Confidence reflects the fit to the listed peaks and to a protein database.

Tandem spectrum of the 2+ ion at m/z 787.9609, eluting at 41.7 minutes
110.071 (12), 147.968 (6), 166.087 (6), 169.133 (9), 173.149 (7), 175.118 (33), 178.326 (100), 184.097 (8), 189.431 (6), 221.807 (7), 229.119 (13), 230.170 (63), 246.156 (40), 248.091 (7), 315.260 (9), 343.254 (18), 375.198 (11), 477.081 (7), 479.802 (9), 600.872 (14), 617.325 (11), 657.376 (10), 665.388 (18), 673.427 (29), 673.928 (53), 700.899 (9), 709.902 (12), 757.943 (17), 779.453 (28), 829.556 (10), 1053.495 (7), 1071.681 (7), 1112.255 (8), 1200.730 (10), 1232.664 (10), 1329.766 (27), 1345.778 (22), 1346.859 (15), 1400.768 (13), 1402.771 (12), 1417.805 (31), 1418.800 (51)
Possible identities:
- [+229.1629]-LK[+229.1629]EELEEAR 0.99
Chemical formula: C63[13C]8H121N15[15N]2O22
Calculated monoisotopic mass: 1573.9081 Da
Precursor mass error: -0.6 ppm
Intensity explained: 39%
Bonds covered: 7 of 8
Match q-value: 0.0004
Protein's organism: Homo sapiens
Measured neutral mass: 1573.907 Da
Residues the ladder does not order: K2-E3
Marked peaks: 175.118 -> y1; 230.170 -> cleaved tag; 246.156 -> y2; 315.260 -> a1; 343.254 -> b1; 375.198 -> y3; 479.802 -> b4^2+; 617.325 -> y5; 665.388 -> b7^2+; 700.899 -> b8^2+; 779.453 -> precursor-17^2+; 829.556 -> b3; 1071.681 -> b5; 1200.730 -> b6; 1232.664 -> y8; 1329.766 -> b7

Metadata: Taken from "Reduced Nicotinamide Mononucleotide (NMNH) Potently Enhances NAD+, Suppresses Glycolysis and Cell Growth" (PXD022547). organism=Homo sapiens. The digestion used trypsin. Run on Orbitrap Fusion Lumos, fragmented with HCD.